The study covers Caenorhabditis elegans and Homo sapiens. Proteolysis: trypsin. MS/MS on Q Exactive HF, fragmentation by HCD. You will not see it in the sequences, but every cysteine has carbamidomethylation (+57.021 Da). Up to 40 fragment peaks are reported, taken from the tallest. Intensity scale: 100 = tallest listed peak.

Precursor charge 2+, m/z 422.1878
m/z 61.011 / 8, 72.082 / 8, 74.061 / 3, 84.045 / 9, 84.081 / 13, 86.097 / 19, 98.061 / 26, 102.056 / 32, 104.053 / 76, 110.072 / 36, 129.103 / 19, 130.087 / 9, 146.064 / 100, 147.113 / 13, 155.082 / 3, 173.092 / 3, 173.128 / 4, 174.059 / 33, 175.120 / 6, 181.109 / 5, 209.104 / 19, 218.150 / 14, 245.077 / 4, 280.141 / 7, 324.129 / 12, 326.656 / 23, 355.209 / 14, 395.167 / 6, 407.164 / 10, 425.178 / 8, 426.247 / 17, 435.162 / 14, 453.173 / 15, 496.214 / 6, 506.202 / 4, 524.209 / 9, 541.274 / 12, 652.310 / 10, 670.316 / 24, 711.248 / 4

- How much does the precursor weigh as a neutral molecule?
  842.361 Da, i.e. (m/z − 1.00728) × 2.

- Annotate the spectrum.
  - y1, 147.113
- y2, 218.150
- y3, 355.209
- y4, 426.247
- y5, 541.274
- y6, 670.316
- b1, 174.059
- y1-H2O, 129.103
- y1-NH3, 130.087
- y6-H2O, 652.310
- y6-H2O++, 326.656
- a1, 146.064
- AH-CO internal, 181.109
- AH internal, 209.104
- ED internal, 245.077
- AHA internal, 280.141
- DAH internal, 324.129
- DAHA internal, 395.167
- EDAH internal, 453.173
- imm E-H2O, 84.045
- imm K-NH3, 84.081
- imm E, 102.056
- imm M, 104.053
- imm H, 110.072

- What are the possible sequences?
  * [Acetyl]-MEDAHAK [99%]